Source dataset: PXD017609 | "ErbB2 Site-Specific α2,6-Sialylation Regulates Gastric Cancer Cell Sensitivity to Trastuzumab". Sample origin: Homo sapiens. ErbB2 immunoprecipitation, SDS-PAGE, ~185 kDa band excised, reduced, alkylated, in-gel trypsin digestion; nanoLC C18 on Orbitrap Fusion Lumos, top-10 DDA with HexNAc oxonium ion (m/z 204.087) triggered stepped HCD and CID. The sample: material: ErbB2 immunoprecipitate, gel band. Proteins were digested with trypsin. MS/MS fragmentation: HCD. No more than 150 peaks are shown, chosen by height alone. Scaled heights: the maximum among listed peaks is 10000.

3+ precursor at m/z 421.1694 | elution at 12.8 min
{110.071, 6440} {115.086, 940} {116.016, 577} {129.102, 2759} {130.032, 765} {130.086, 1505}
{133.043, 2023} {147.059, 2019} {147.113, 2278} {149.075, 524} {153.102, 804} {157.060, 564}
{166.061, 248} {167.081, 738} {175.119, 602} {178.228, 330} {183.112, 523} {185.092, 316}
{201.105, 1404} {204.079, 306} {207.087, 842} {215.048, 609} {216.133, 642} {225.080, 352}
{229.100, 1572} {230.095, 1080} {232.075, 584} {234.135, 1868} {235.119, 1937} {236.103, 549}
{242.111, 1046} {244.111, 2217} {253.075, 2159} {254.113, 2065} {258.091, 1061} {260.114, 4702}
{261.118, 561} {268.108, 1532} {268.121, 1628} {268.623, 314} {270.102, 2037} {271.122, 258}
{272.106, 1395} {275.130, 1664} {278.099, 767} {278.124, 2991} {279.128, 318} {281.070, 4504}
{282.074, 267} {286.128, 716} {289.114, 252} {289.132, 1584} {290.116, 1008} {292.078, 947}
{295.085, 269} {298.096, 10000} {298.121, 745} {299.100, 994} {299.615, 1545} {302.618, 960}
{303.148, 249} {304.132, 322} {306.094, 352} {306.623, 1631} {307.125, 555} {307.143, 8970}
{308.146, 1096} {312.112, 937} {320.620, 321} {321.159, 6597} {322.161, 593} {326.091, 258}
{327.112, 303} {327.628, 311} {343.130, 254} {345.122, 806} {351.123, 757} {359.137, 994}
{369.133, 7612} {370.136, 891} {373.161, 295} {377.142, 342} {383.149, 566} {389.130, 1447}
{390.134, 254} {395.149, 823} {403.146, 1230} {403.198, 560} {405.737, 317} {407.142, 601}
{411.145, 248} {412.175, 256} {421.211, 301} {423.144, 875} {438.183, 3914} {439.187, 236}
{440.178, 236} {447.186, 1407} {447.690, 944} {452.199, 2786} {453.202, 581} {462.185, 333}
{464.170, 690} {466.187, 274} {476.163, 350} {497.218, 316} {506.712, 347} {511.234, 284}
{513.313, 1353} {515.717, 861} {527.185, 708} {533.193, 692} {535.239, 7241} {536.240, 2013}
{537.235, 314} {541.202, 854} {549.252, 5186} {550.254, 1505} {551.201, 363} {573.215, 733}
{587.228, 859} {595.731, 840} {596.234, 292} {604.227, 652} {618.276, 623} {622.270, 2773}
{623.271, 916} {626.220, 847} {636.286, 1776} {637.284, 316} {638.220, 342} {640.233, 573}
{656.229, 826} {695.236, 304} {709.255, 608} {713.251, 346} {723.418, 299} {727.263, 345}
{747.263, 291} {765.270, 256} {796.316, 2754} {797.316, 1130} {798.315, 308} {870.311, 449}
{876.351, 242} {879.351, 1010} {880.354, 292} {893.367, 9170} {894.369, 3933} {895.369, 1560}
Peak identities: y_1 +K (147.113); y_2 +C(cam) (307.143); y_3 +M (438.183); y_4 +P (535.239); y_4++ (268.121); y_5 +S (622.270); y_6 +C(pam) (796.316); y_7 +P (893.367); y_7++ (447.186); y_8++ +H (515.717); y_9++ +C(cam) (595.731); b_2 +AC(cam) (232.075); b_3 +H (369.133); b_4 +P (466.187); b_5 +C(pam) (640.233); b_5++ (320.620); b_6 +S (727.263); y_1-H2O (129.102); y_1-NH3 (130.086); y_2-H2O (289.132); y_2-NH3 (290.116); y_8-H2O++ (506.712); b_3-H2O (351.123); b_6-H2O (709.255); a_2 (204.079); internal-PC(pam)S (359.137); internal-PMC(cam) (389.130); internal-C(cam)HP (395.149); internal-SPMC(cam) (476.163); internal-PC(pam)SPM (587.228); internal-PC(pam)SPMC(cam) (747.263); imm H (110.071); imm C(cam) (133.043); y_4++ M+1 (268.623); y_2 M+1 (308.146); b_3 M+1 (370.136); internal-PMC(cam) M+1 (390.134); y_3 M+1 (439.187); y_7++ M+1 (447.690); y_4 M+1 (536.240); y_9++ M+1 (596.234); y_5 M+1 (623.271); y_6 M+1 (797.316); y_6 M+2 (798.315); y_7 M+1 (894.369); y_7 M+2 (895.369)
Peptide: AC(cam)HPC(pam)SPMC(cam)K (prob. 0.90)
Elemental formula: C49H80N16O15S4 | Monoisotopic mass: 1260.4872 Da | Organism: Homo sapiens | Measured neutral mass: 1260.486 Da